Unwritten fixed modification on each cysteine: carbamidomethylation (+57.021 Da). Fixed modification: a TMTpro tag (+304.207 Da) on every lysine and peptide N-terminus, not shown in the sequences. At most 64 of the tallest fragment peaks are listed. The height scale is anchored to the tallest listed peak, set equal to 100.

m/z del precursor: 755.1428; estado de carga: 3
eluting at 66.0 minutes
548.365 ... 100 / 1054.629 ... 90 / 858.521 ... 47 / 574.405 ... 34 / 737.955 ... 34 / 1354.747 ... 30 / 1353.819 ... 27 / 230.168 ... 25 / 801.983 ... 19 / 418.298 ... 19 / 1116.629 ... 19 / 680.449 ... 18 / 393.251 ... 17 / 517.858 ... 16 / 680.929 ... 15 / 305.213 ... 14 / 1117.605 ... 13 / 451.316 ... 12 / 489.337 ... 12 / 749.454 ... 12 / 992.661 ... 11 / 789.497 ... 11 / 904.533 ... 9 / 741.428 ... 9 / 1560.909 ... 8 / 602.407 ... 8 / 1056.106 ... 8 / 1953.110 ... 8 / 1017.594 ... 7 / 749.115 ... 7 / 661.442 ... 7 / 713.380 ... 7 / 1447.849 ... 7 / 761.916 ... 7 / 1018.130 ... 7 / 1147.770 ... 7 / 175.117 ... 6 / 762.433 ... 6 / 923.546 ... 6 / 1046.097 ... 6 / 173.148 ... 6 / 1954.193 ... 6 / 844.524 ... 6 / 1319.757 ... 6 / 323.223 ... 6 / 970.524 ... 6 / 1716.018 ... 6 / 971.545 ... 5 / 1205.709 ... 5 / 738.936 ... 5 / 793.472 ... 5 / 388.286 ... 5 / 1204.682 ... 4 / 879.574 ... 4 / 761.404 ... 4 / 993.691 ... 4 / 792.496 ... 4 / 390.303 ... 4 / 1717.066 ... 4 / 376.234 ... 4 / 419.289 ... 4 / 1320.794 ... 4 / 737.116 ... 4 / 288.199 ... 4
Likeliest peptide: LAIKLPDDQIPK - secure, 99%
Elemental formula: C86[13C]21H182N18[15N]6O27; Calculated monoisotopic mass: 2262.4133 Da; Intensity explained: 49%; Species: Homo sapiens; Observed mass: 2262.407 Da; Residues whose order the peaks leave open: P6-D7
Fragment assignments: whole tag (305.213) | a_1 (390.303) | b_1 (418.298) | y_1 (451.316) | b_2 (489.337) | b_4^2 (517.858) | y_2 (548.365) | b_5^2 (574.405) | b_3 (602.407) | y_3 (661.442) | b_7^2 (680.449) | b_8^2 (737.955) | p-NH3^3 (749.454) | y_4 (789.497) | b_9-NH3^2 (793.472) | b_9^2 (801.983) | b_10^2 (858.521) | y_5 (904.533) | y_11^2 (923.546) | y_7 (1116.629) | b_10 (1716.018)

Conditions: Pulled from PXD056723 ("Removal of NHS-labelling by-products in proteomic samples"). Organisms in this study: Homo sapiens and Bos taurus. Sample details: strain: Expi293; material: cell line tryptic peptides; treatment: Tris quench. The enzyme used for digestion was trypsin. For these measurements the instrument was Orbitrap Ascend and fragmentation was done by HCD.